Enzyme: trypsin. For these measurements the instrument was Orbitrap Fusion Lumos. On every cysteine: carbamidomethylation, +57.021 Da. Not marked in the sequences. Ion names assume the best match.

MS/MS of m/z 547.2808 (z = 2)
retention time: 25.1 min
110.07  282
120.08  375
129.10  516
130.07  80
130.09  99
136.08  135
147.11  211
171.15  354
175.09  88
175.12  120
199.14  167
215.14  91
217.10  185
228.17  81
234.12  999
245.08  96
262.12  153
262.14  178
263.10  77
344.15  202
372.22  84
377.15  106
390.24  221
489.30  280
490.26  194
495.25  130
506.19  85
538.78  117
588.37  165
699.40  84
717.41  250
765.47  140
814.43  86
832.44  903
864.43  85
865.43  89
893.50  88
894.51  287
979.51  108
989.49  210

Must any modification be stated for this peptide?
No, none.

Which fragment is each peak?
120.08 [imm. F], 129.10 [y1-H2O], 130.09 [y1-NH3], 147.11 [y1], 171.15 [internal VV-CO], 199.14 [internal VV], 228.17 [internal VK], 234.12 [a2], 245.08 [internal DE], 262.12 [b2], 262.14 [y2], 263.10 [internal FD], 344.15 [internal DEV], 372.22 [y3-H2O], 377.15 [b3], 390.24 [y3], 489.30 [y4], 490.26 [y8^2], 506.19 [b4], 588.37 [y5], 699.40 [y6-H2O], 717.41 [y6], 814.43 [y7-H2O], 832.44 [y7], 979.51 [y8]

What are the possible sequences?
NFDEVVKDK (99%)

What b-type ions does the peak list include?
b2, b3 and b4.

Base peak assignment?
The peak at m/z 234.12 is assigned to a2, which represents the first 2 residues (NF), charge 1+, minus CO.